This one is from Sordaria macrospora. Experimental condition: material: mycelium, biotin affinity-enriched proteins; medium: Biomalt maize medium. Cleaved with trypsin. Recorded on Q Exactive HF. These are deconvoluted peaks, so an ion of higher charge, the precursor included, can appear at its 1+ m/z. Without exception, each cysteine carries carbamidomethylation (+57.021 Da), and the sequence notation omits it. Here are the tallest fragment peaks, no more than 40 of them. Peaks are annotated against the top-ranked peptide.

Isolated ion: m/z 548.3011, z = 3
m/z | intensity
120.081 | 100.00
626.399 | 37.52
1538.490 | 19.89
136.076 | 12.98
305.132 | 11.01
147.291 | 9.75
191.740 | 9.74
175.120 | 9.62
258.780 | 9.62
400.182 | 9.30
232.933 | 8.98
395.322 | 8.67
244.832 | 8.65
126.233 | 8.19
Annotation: 120.081 (immonium F); 175.120 (y1); 400.182 (b4); 626.399 (y5)
Interpretation: IGNDLSAFAQPQLLR
Est. probability: 60%
Runners-up: none
Precursor neutral mass: 1641.881 Da